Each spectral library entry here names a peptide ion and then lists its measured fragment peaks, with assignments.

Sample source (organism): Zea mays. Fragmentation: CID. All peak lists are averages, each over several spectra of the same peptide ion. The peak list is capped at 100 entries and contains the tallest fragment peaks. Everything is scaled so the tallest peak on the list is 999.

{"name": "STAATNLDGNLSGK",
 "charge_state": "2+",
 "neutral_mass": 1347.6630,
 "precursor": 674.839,
 "peak_list": [[242.110, 144, "b3-H2O"], [244.088, 92], [260.119, 84, "b3"], [265.113, 257], [291.164, 100, "y3"], [293.108, 302], [295.111, 53], [331.155, 102, "b4"], [333.171, 110], [334.170, 44], [358.161, 36, "int AATN"], [396.176, 41], [404.248, 57, "y4"], [408.135, 176], [414.189, 87, "b5-H2O"], [425.153, 131], [432.202, 72, "b5"], [471.230, 42], [471.249, 53], [496.233, 118], [498.231, 36], [508.199, 42], [509.189, 36], [509.753, 35, "y10++"], [511.219, 46], [518.287, 84, "y5"], [520.166, 35], [520.234, 43], [524.748, 41], [528.231, 144, "b6-H2O"], [529.218, 61, "b6-NH3"], [536.192, 185], [536.267, 61, "y11-H2O++"], [537.258, 51], [542.229, 33], [546.241, 40, "b6"], [571.787, 113, "y12-H2O++"], [575.307, 283, "y6"], [580.793, 43, "y12++"], [581.292, 73], [583.263, 190], [604.259, 38], [622.273, 49], [622.310, 35, "y13-H2O++"], [632.322, 32], [635.291, 37], [641.312, 54, "b7-H2O"], [642.296, 50, "b7-NH3"], [649.273, 59], [651.282, 40], [656.276, 43], [657.314, 117], [657.773, 38], [659.320, 73, "b7"], [665.280, 131], [665.774, 136], [665.825, 301, "precursor-H2O++"], [666.266, 112], [672.322, 53, "y7-H2O"], [681.281, 70], [690.331, 585, "y7"], [698.287, 499], [699.292, 659], [701.305, 42], [728.349, 44], [765.304, 40], [774.354, 51, "b8"], [803.414, 403, "y8"], [811.373, 267], [812.377, 640], [815.375, 39], [822.364, 55], [838.382, 44], [899.436, 41, "y9-H2O"], [900.427, 36, "y9-NH3"], [902.421, 33], [917.456, 519, "y9"], [919.470, 55], [922.408, 66], [923.398, 115], [939.436, 119], [940.430, 343], [1001.482, 102, "y10-NH3"], [1018.503, 466, "y10"], [1019.405, 44], [1037.436, 86], [1038.436, 103], [1054.453, 309], [1055.456, 999], [1058.497, 42, "b11"], [1072.517, 66, "y11-NH3"], [1089.539, 314, "y11"], [1138.490, 118], [1149.470, 42], [1160.572, 207, "y12"], [1166.491, 38], [1167.484, 66], [1183.499, 67], [1184.496, 225]]}
Conf.: 0.99

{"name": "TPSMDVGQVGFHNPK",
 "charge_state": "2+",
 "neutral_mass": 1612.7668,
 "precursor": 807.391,
 "peak_list": [[358.198, 298, "y3"], [431.148, 225, "int PSMD"], [456.193, 243, "int GFHN"], [532.202, 532, "b5"], [594.316, 102], [613.260, 103, "b6-H2O"], [628.786, 82, "b12++"], [631.265, 333, "b6"], [642.332, 166, "y5"], [664.812, 218, "y12++"], [685.801, 253, "b13++"], [699.344, 635, "y6"], [707.395, 124], [708.331, 346, "y13++"], [756.855, 565, "y14++"], [778.467, 107], [785.866, 181], [798.373, 578, "precursor-H2O++"], [799.397, 281], [799.870, 179], [816.341, 159, "b8"], [839.400, 91], [915.399, 223, "b9"], [926.479, 163, "y8"], [983.492, 999, "y9"], [1082.562, 247, "y10"], [1197.598, 204, "y11"], [1198.596, 245, "y11 M+1"], [1256.570, 181, "b12"], [1330.633, 87], [1415.642, 130, "y13"]]}
Conf.: 0.99

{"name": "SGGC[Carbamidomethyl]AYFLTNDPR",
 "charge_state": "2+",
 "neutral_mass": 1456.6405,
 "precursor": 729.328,
 "peak_list": [[272.166, 507, "y2"], [342.133, 115], [362.108, 142, "b4"], [386.160, 111], [388.124, 61], [405.150, 133, "a5"], [415.136, 108, "b5-H2O"], [433.143, 280, "b5"], [453.198, 48], [487.292, 170], [496.205, 144], [501.234, 101, "y4"], [513.221, 72], [514.219, 135], [551.186, 112], [557.806, 234], [562.312, 119], [568.207, 179, "a6"], [578.190, 98, "b6-H2O"], [592.266, 77], [593.326, 125], [596.202, 258, "b6"], [599.305, 76], [602.279, 650, "y5"], [609.288, 124], [610.284, 132], [627.300, 247], [629.290, 102], [633.348, 154], [654.312, 109], [698.253, 140], [698.334, 87, "y6-NH3"], [715.281, 95, "a7"], [715.362, 769, "y6"], [720.375, 734], [721.867, 85], [722.364, 112], [740.380, 118], [743.270, 186, "b7"], [804.416, 95], [828.460, 194], [833.463, 755], [844.407, 60], [856.352, 71, "b8"], [862.429, 999, "y7"], [909.446, 82], [927.520, 134], [946.546, 320], [996.484, 68], [1025.489, 573, "y8"], [1057.570, 56], [1074.601, 156], [1096.530, 318, "y9"], [1108.523, 68], [1114.612, 130], [1115.612, 137], [1187.475, 90], [1207.591, 83]]}
Conf.: 0.99